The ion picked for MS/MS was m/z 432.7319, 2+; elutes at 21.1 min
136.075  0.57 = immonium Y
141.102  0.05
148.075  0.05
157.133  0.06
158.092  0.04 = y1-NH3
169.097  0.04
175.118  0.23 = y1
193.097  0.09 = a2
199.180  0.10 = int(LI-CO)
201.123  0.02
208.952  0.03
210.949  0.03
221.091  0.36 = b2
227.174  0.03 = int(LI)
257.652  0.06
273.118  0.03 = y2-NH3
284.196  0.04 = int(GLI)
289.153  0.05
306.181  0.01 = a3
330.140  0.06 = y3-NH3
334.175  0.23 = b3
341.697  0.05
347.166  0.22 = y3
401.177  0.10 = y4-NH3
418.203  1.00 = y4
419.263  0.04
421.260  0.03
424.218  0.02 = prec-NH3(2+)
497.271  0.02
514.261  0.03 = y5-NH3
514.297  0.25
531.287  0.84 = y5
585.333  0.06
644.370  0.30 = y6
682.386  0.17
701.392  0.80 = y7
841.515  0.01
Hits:
* YGLIAGDR (99%)
Calculated mass: 863.4501 Da
Matched intensity: 83%
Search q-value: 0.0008
Measured neutral mass: 863.449 Da
Stretches of unproven order: G6-D7

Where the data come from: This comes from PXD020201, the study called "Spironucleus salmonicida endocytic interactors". The sample analysed here came from Spironucleus salmonicida. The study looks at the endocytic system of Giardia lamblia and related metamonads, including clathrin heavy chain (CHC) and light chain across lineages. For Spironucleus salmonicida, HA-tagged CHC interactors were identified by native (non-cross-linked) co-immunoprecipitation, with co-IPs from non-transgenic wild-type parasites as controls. Sample conditions: extract: native anti-HA co-immunoprecipitation eluate. Proteolysis was carried out with trypsin. The mass spectrometer used for acquisition was Orbitrap Fusion Lumos.